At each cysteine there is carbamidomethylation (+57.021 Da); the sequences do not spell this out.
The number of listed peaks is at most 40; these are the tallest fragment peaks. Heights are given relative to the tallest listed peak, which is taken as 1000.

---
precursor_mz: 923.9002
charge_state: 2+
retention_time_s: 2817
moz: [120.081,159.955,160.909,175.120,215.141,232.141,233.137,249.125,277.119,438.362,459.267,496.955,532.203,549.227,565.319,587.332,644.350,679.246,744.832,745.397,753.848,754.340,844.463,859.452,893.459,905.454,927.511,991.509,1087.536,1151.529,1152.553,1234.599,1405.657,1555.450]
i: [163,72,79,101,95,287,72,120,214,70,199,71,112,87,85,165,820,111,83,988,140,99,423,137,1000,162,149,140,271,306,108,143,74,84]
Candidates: {"FETGNM[Oxidation]CM[Oxidation]VTGGANLGR": "confident"}
Elemental formula: C73H119N23O27S3
Monoisotopic mass: 1845.7808 Da
Mass error: +2.7 ppm
Matched intensity: 62%
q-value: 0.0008
Protein match: Small ribosomal subunit protein eS4 (rps4x, Q642H9)
Neutral mass: 1845.786 Da
Stretches of unproven order: F1-E2, T3-N5, G12-A13, N14-L15
What each peak is:
- 175.120: y1
- 232.141: y2
- 459.267: y4
- 587.332: y6
- 644.350: y7
- 745.397: y8
- 844.463: y9
- 991.509: y10
- 1151.529: y11
- 277.119: b2
- 549.227: b5
- 1087.536: y11-CH4SO
- 532.203: b5-NH3
- 679.246: b6-NH3
- 249.125: a2
- 120.081: immonium F

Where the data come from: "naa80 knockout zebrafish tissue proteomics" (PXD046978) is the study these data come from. Sampled organism(s): Danio rerio. Recorded for this sample: material: gut; genotype: wild type. Protein digestion was performed with trypsin. The mass spectrometer used was Orbitrap Exploris 480, with HCD as the fragmentation method.